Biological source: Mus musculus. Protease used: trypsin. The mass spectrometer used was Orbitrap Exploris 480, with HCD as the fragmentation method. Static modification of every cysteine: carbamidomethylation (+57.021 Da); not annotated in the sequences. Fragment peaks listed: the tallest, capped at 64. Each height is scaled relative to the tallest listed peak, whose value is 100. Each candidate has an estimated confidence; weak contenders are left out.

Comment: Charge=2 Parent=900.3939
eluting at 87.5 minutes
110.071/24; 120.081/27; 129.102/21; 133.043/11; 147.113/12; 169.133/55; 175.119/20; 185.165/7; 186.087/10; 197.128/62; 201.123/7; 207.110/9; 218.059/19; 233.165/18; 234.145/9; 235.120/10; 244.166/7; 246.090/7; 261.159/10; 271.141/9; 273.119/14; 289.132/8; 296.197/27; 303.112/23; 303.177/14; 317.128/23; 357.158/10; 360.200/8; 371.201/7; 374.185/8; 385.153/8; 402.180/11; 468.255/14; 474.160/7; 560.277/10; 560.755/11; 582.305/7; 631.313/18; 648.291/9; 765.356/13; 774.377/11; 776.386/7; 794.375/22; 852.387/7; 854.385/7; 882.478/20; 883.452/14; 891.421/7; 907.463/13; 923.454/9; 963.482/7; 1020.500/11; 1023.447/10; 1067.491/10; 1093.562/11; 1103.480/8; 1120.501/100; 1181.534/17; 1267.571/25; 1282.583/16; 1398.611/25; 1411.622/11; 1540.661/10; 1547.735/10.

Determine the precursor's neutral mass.
It is 1798.773 Da, since (m/z − 1.00728) × 2 gives that value.

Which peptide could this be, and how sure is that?
MNGVMFPGNSPNYTDR
Probability correct: 99%

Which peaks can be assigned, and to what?
ion	m/z
imm. F	120.08
y1	175.12
b2	246.09
internal NGV	271.14
y2-NH3	273.12
b3	303.11
a4	374.19
b4-NH3	385.15
b4	402.18
y10++	560.76
y6	765.36
y7	852.39
y9	1023.45
y10-NH3	1103.48
y10	1120.50
y11	1267.57
y12	1398.61

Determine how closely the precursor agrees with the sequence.
theoretical_mz=900.3956; error=-1.9 ppm.

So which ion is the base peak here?
The signal at m/z 1120.501 is annotated y10: the last 10 residues (PGNSPNYTDR), charge 1+.

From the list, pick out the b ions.
b2, b3 and b4.